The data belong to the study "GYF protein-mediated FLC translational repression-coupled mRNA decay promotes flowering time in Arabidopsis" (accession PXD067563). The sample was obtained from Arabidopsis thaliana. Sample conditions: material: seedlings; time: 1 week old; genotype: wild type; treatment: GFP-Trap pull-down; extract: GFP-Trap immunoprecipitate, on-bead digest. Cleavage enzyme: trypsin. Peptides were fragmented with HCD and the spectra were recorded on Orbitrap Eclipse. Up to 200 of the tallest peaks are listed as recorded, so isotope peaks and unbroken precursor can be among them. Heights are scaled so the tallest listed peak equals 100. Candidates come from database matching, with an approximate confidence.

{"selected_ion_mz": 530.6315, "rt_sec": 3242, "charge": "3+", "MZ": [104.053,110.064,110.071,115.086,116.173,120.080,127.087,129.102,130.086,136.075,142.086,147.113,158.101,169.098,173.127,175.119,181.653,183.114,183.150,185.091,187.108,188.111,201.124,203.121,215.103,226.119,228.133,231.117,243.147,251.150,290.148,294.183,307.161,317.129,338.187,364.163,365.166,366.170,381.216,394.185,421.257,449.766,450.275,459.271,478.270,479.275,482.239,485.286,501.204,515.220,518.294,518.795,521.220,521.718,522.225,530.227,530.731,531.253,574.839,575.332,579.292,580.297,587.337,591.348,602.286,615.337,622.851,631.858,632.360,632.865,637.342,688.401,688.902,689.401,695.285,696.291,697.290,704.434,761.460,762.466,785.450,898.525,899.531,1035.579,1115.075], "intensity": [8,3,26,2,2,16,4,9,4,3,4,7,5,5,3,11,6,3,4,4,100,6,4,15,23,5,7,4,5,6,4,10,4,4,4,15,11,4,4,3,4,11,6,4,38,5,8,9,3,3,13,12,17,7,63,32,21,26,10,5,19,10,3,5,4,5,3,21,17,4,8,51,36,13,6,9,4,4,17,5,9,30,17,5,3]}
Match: DVINIHHGLLPSFK - very high
Mods: none; Formula: C74H116N20O19; Bond coverage: 12 of 13
Assignments: 147.11 y1, 294.18 y2, 381.22 y3, 478.27 y4, 591.35 y5, 704.43 y6, 761.46 y7, 898.53 y8, 449.77 y8^2, 1035.58 y9, 518.29 y9^2, 574.84 y10^2, 631.86 y11^2, 688.40 y12^2, 459.27 y12^3, 215.10 b2, 129.10 y1-18, 130.09 y1-17, 622.85 y11-18^2, 187.11 a2, 185.09 int PS, 251.15 int IH, 421.26 int HGLL, 110.07 Imm-H, 120.08 Imm-F, 188.11 a2+i, 479.28 y4+i, 518.80 y9^2+i, 632.36 y11^2+i, 632.87 y11^2+2i, 688.90 y12^2+i, 689.40 y12^2+2i, 762.47 y7+i, 899.53 y8+i